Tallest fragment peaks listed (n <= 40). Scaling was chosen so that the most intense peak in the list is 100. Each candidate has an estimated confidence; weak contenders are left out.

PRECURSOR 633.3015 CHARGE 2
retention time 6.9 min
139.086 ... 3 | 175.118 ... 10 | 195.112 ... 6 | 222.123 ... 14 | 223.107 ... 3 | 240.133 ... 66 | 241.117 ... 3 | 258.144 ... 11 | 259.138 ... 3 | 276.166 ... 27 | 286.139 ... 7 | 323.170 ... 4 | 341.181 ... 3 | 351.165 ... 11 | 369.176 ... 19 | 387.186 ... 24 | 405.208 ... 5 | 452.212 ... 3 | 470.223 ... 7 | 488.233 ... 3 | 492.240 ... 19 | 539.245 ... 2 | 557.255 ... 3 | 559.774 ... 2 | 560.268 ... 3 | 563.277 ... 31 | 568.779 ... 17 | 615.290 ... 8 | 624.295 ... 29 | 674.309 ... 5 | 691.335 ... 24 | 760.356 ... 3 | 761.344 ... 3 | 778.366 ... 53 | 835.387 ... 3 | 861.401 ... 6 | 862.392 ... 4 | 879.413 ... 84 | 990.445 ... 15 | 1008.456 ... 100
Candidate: EKETSQASETR
Match confidence: firm
Alternatives: none
Mods: none; Monoisotopic mass: 1264.5895 Da; Explained intensity: 86%; Bonds covered: 10 of 10; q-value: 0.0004; Protein: Kinesin heavy chain (P21613); Observed mass: 1264.588 Da; Residues the ladder does not order: none
Peak annotations:
| m/z | ion |
|---|---|
| 1008.456 | y9 |
| 879.413 | y8 |
| 240.133 | b2-H2O |
| 778.366 | y7 |
| 563.277 | y5 |
| 624.295 | prec-H2O(2+) |
| 276.166 | y2 |
| 387.186 | b3 |
| 691.335 | y6 |
| 369.176 | b3-H2O |
| 492.240 | y4 |
| 568.779 | y10(2+) |
| 258.144 | b2 |
| 175.118 | y1 |
| 470.223 | b4-H2O |
| 674.309 | y6-NH3 |
| 405.208 | y3 |
| 862.392 | y8-NH3 |
| 760.356 | y7-H2O |
| 761.344 | y7-NH3 |
| 488.233 | b4 |
| 557.255 | b5-H2O |
| 241.117 | b2-NH3 |
| 259.138 | y2-NH3 |
| 560.268 | y10-NH3(2+) |
| 559.774 | y10-H2O(2+) |

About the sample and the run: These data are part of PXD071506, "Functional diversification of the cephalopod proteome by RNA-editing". The study covers Homo sapiens and Doryteuthis pealeii. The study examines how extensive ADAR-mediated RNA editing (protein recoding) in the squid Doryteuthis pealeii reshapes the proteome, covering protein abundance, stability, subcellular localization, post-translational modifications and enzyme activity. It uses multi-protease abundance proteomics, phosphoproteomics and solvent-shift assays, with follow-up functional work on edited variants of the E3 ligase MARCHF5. The digesting enzyme was trypsin. Instrument: Orbitrap Exploris 480; fragmentation: HCD.